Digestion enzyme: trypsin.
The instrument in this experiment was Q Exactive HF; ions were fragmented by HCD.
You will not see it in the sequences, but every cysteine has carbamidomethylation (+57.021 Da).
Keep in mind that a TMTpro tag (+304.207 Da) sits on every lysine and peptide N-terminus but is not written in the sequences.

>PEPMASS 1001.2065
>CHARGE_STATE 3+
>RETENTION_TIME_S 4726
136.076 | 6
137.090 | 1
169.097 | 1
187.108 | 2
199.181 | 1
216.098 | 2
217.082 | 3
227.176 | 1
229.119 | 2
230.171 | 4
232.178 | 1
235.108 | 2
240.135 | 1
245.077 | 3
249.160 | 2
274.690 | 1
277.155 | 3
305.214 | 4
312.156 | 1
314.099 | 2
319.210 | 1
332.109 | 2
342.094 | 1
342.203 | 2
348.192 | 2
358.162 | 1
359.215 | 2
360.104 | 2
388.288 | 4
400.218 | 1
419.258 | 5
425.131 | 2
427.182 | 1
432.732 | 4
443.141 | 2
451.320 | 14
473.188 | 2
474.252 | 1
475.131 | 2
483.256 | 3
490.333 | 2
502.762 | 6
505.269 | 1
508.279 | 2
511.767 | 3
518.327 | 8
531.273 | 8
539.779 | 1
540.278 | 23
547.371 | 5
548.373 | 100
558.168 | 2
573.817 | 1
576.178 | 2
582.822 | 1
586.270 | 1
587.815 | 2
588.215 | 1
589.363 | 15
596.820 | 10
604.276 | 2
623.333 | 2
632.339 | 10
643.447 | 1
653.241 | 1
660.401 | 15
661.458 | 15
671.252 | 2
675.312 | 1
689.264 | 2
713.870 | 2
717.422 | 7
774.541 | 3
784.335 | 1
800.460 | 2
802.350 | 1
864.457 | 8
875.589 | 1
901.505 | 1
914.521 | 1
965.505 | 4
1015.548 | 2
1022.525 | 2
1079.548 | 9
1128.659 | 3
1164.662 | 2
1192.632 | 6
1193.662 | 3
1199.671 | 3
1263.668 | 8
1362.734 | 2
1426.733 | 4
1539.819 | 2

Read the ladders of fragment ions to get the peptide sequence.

Neutral precursor mass: 3000.598 Da, from m/z 1001.2065 at charge 3+.

Beginning at water plus a proton (19.018), read the y ions from the C-terminus:
y1 451.320: +432.302 = K(+304.21)
y2 548.373: +97.053 = P
y3 661.458: +113.085 = L/I
y4 774.541: +113.083 = L/I
y5 875.589: +101.048 = T
Delta mass, final y ion to intact peptide (MH+): 2126.02 = a gap, left open

From the N-terminus, the b series, with one proton (1.007) as its origin:
b1 419.258: +418.251 = N with the terminal +304.21
b2 518.327: +99.069 = V
b3 589.363: +71.036 = A
b4 660.401: +71.038 = A
b5 717.422: +57.021 = G
b6 864.457: +147.035 = M(+15.99)
b7 965.505: +101.048 = T
b8 1022.525: +57.020 = G
b9 1079.548: +57.023 = G
b10 1192.632: +113.084 = L/I
b11 1263.668: +71.036 = A
b12 1426.733: +163.065 = Y
b13 1539.819: +113.086 = L/I

From b 1539.819, y 875.589 and the neutral mass: 587.20 = a gap, left open

Partial sequence: NVAAGM[Oxidation]TGGLAYL<gap 587.20>TLLPK. L = Leu or Ile.

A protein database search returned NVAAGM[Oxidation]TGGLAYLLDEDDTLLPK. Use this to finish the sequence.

587.20: LDEDD, 587.207 by calculation
Its calculated mass is 3000.597 Da, and the precursor gives 3000.598.

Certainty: secure
Fragment ions: y2 548.37, y3 661.46, b3 589.36, b4 660.40, y1 451.32, b9 1079.55, b6 864.46, b2 518.33, b11 1263.67, b5 717.42, b10 1192.63, imm. Y 136.08, b1 419.26, b12 1426.73, whole tag 305.21, b7 965.51, b11-CH4SO 1199.67, internal DE 245.08, internal YL 277.16, y4 774.54, internal DT 217.08, internal DDT-H2O 314.10, internal DED 360.10, internal LDED 473.19, b8 1022.53, internal LAY 348.19, internal DDT 332.11, b13 1539.82, b6-CH4SO 800.46, b9-CH4SO 1015.55, internal YL-CO 249.16, internal AY 235.11, a2 490.33, internal LD 229.12, internal DEDD 475.13, internal LLD 342.20, internal TGG 216.10, b12-CH4SO 1362.73, internal LDE 358.16, internal LL-CO 199.18, internal LL 227.18, y5 875.59, b7-CH4SO 901.51, y3-H2O 643.45, internal DED-H2O 342.09, internal YLLD 505.27, y2++ 274.69